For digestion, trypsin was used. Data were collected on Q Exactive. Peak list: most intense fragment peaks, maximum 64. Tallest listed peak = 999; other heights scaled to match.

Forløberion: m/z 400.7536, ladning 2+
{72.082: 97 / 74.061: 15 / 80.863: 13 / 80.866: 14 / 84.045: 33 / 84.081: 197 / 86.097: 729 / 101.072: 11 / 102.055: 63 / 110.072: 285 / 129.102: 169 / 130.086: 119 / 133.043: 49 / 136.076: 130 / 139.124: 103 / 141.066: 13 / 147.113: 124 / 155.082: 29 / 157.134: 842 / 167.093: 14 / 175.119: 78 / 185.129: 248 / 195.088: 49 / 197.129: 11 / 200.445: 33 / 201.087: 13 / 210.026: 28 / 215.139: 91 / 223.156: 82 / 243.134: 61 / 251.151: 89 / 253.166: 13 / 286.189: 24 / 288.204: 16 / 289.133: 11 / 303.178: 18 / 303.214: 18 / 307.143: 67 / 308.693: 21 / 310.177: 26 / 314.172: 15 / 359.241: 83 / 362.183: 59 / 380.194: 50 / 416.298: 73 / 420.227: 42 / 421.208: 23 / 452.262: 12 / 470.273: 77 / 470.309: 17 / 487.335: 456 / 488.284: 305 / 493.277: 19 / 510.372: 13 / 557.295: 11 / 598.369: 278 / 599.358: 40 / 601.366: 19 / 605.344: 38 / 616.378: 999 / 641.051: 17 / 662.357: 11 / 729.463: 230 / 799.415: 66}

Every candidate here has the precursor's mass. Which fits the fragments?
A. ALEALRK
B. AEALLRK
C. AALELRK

A, which is ALEALRK. In terms of matched b and y ions, the counts are 9 for A, 5 for B and 4 for C.

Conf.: very strong, 99%
Annotation: [(84.045, "Imm-E-H2O"), (84.081, "Imm-K-NH3"), (86.097, "Imm-L/I"), (102.055, "Imm-E"), (129.102, "y1-H2O"), (130.086, "y1-NH3"), (147.113, "y1"), (157.134, "a2"), (185.129, "b2"), (201.087, "internal EA"), (215.139, "internal LE-CO"), (243.134, "internal LE"), (286.189, "y2-NH3"), (303.214, "y2"), (308.693, "y5++"), (314.172, "b3"), (416.298, "y3"), (470.273, "internal EALR"), (470.309, "y4-NH3"), (487.335, "y4"), (598.369, "y5-H2O"), (616.378, "y5"), (729.463, "y6")]